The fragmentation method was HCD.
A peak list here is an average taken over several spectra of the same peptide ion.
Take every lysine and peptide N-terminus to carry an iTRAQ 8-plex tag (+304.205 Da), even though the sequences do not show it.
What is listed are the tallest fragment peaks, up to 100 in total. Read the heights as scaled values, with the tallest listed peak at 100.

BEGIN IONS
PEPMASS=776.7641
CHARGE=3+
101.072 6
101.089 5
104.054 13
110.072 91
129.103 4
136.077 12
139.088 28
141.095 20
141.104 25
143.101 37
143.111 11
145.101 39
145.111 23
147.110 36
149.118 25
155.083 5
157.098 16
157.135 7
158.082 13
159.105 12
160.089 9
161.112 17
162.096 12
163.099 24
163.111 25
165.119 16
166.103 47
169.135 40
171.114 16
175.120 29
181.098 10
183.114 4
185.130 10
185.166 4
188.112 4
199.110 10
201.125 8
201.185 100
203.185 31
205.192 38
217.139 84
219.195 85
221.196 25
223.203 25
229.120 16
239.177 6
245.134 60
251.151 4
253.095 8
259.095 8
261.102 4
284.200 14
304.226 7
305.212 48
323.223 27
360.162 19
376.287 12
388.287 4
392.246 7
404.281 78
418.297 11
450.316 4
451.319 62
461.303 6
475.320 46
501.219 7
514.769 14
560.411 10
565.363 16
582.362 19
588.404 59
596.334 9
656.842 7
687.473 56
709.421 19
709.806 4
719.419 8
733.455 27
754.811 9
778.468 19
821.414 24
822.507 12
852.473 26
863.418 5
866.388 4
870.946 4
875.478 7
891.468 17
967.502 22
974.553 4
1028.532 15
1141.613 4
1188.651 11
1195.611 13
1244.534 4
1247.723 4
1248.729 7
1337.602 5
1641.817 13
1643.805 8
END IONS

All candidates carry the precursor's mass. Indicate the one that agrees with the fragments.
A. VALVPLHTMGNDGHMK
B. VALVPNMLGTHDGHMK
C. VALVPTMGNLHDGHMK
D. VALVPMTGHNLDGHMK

(C)
Counting the matched b and y ions gives 11 for A, 13 for B, 15 for C and 12 for D.

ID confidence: 99%
Fragment matches: imm. M = 104.054, imm. H = 110.072, internal-ALV = 284.200, whole tag = 305.212, a1 = 376.287, b1 = 404.281, y1 = 451.319, b2 = 475.320, internal-PTMGN = 501.219, y6++ = 514.769, a3 = 560.411, y2 = 582.362, b3 = 588.404, y9++ = 656.842, b4 = 687.473, y3 = 719.419, y12++ = 821.414, y13++ = 870.946, y5 = 891.468, y6 = 1028.532, y7 = 1141.613, y12 = 1641.817